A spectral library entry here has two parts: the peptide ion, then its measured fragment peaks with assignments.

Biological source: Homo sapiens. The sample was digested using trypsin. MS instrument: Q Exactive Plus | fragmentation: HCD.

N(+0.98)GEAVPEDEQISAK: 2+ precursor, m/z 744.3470
101.071	5% "imm(Q)"
102.055	8% "imm(E)"
112.945	5%
127.050	7%
128.071	3%
129.102	21% "y1-H2O"
130.087	4% "y1-NH3"
143.118	3%
145.061	7% "a2"
147.113	5% "y1"
173.056	14% "b2"
175.119	8%
183.077	4% "int. EA-H2O"
187.072	5% "int. GE"
201.087	11% "int. EA"
213.089	3%
218.150	3% "y2"
227.103	6% "int. PE"
241.082	3%
245.077	4% "int. ED"
258.109	6% "int. EQ"
272.123	3%
284.087	7% "b3-H2O"
302.098	24% "b3"
305.183	8% "y3"
309.119	4%
327.130	9%
337.113	4%
342.130	10% "int. PED"
345.140	7% "a4"
355.124	9% "b4-H2O"
355.165	3%
356.147	12%
372.121	3%
373.135	72% "b4"
385.220	7%
409.172	3%
418.266	8% "y4"
426.199	4%
427.182	13%
444.209	21% "a5"
471.173	6% "int. PEDE"
472.203	10% "b5"
488.201	5%
500.177	3%
508.747	4% "y9^2"
546.328	4% "y5"
581.231	3%
599.228	20% "int. PEDEQ"
615.313	5%
626.281	4%
643.305	18%
675.360	7% "y6"
684.319	5%
686.262	3%
712.311	13% "int. PEDEQI"
727.326	9%
790.392	5% "y7"
799.331	5%
852.373	3%
919.442	6% "y8"
998.483	5% "y9-H2O"
1016.489	100% "y9"
1115.543	4% "y10"
Assignment confidence: 0.99

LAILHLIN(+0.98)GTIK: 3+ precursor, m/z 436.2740
110.072	49% "imm(H)"
110.079	5%
112.087	4%
116.071	3%
120.081	23%
129.102	11% "y1-H2O"
130.086	8% "y1-NH3"
144.081	12%
147.113	18% "y1"
157.108	4%
157.134	29% "a2"
158.092	8%
175.119	100%
183.149	12%
185.129	18% "b2"
199.108	5%
199.180	5%
211.145	9%
223.155	10%
235.107	4%
251.150	17%
260.197	6% "y2"
263.103	9%
273.119	9%
274.100	3%
294.180	3%
323.909	29%
341.918	6%
346.224	5%
358.187	11%
358.978	7%
364.234	17% "int. ILH"
365.534	3%
366.202	3%
369.177	3%
369.222	3%
380.226	6%
393.242	7%
402.245	5%
418.265	10% "y4"
420.188	10%
439.757	4% "y8-H2O^2"
448.765	15% "y8^2"
477.316	4% "int. ILHL"
479.268	14%
505.308	6% "y9^2"
533.292	14% "y5"
548.357	5% "b5"
549.307	14%
559.352	4%
597.866	3%
619.882	3%
646.376	18% "y6"
647.369	4%
655.369	4%
660.399	4%
661.428	3% "b6"
662.392	13%
726.413	3%
741.443	3% "y7-H2O"
759.457	25% "y7"
784.685	3%
896.516	7% "y8"
1049.767	3%
Assignment confidence: 0.99

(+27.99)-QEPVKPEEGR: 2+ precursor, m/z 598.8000
101.071	10% "imm(Q)"
102.055	25% "imm(E)"
110.071	52%
115.050	7%
129.066	9% "a1"
129.102	85%
130.086	15%
136.076	9%
147.112	25%
156.076	8%
157.061	22% "b1"
159.076	25%
169.133	22%
175.119	27% "y1"
184.108	22%
187.071	35%
195.075	7%
197.128	17%
201.122	7%
202.082	8%
209.104	8%
212.103	15%
218.149	7%
232.140	22% "y2"
240.135	7%
249.097	9%
250.118	11%
266.162	17%
267.108	10%
268.091	9% "b2-H2O"
284.171	32%
286.104	22% "b2"
286.140	10%
292.127	8%
325.223	10% "int. PVK"
358.190	14% "y6^2"
361.184	9% "y3"
383.154	10% "b3"
424.230	18%
444.203	8%
452.224	19%
456.251	31% "y8^2"
470.234	11%
489.249	41%
492.733	15%
495.220	13%
496.212	14%
499.262	11%
499.735	11%
513.312	13%
580.318	17%
587.277	100% "y5"
589.793	8% "p-H2O^2"
614.336	9%
706.828	19%
715.370	36% "y6"
747.367	7%
790.351	8%
814.442	11% "y7"
816.489	7%
887.404	16%
910.388	8%
911.499	47% "y8"
984.456	21%
Assignment confidence: 0.90